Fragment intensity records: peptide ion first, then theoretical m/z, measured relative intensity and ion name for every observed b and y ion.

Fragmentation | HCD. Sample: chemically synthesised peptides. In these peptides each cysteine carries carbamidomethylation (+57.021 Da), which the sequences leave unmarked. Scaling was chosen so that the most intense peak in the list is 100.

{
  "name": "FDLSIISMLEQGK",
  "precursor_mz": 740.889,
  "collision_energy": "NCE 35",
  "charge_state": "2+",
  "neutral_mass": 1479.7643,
  "peaks": [[147.113,20,"y1+"],[204.134,18,"y2+"],[263.103,57,"b2+"],[332.193,25,"y3+"],[376.187,27,"b3+"],[461.235,19,"y4+"],[463.219,28,"b4+"],[574.320,20,"y5+"],[576.303,11,"b5+"],[689.387,3,"b6+"],[705.360,23,"y6+"],[792.392,77,"y7+"],[905.476,100,"y8+"],[907.459,7,"b8+"],[1018.560,33,"y9+"],[1105.592,44,"y10+"],[1218.676,13,"y11+"]]
}

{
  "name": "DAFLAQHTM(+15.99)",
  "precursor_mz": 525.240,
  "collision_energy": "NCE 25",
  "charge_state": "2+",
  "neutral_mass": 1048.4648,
  "peaks": [[166.053,3,"y1+"],[187.071,21,"b2+"],[267.101,5,"y2+"],[302.131,1,"y5++"],[334.140,59,"b3+"],[358.673,4,"y6++"],[404.160,16,"y3+"],[432.208,37,"y7++"],[447.224,11,"b4+"],[467.726,1,"y8++"],[518.261,4,"b5+"],[532.218,17,"y4+"],[603.255,100,"y5+"],[646.320,1,"b6+"],[716.340,68,"y6+"],[783.378,1,"b7+"],[863.408,21,"y7+"],[884.426,1,"b8+"]]
}

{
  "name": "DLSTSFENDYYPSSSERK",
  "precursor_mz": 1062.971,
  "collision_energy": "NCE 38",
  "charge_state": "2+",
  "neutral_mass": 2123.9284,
  "peaks": [[147.113,1,"y1+"],[229.118,35,"b2+"],[303.214,15,"y2+"],[316.150,13,"b3+"],[417.198,2,"b4+"],[432.257,4,"y3+"],[519.289,5,"y4+"],[606.321,7,"y5+"],[693.353,8,"y6+"],[780.341,1,"b7+"],[790.405,100,"y7+"],[953.469,34,"y8+"],[1009.411,1,"b9+"],[1116.532,39,"y9+"],[1231.559,11,"y10+"],[1345.602,21,"y11+"],[1474.645,16,"y12+"],[1621.713,9,"y13+"],[1708.745,7,"y14+"]]
}

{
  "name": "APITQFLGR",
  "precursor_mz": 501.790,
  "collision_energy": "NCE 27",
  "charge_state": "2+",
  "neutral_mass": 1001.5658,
  "peaks": [[169.097,33,"b2+"],[175.119,2,"y1+"],[232.140,8,"y2+"],[282.181,12,"b3+"],[310.679,1,"y5++"],[345.224,7,"y3+"],[361.203,2,"y6++"],[383.229,6,"b4+"],[417.745,3,"y7++"],[466.272,100,"y8++"],[492.293,21,"y4+"],[511.287,4,"b5+"],[620.352,23,"y5+"],[658.356,1,"b6+"],[721.399,78,"y6+"],[771.440,1,"b7+"],[834.483,36,"y7+"],[931.536,4,"y8+"]]
}